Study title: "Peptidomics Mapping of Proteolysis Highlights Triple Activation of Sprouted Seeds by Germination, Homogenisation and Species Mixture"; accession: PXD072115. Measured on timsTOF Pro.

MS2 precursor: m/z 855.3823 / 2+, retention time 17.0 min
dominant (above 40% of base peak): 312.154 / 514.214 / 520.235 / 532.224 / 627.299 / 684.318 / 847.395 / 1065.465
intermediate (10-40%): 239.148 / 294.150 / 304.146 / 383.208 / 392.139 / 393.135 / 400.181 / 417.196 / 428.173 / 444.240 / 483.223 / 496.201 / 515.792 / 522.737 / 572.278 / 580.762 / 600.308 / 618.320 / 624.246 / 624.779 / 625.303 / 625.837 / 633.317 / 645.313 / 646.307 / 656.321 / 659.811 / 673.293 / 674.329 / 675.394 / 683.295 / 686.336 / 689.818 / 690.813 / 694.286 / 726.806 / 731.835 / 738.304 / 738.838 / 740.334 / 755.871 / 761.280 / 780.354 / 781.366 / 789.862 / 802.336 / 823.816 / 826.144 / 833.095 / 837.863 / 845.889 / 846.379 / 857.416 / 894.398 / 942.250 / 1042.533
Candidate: ETVSDIGNNM[Oxidation]IKSGDN
Conf.: 99%
Next best: nothing close
Modifications: oxidation on M10; Calculated mass: 1708.7574 Da; Mass error: -4.3 ppm; Share of listed intensity explained: 47%; Backbone bonds with an ion: 11 of 15; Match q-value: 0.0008; Protein match: Seed biotin-containing protein SBP65 (LOC101504303, A0A1S2XET4); Taxon: Cicer arietinum
Matched peaks: y4 392.139, y5 520.235, y6 633.317, y7 780.354, y8 894.398, y10 1065.465, y13++ 690.813, y14++ 740.334, b4 417.196, b5 532.224, b6 645.313, b12++ 659.811, b14++ 731.835, y11-H2O++ 580.762, b3-H2O 312.154, b5-H2O 514.214, b6-H2O 627.299, b7-H2O 684.318, p-H2O++ 846.379, int DIGN 400.181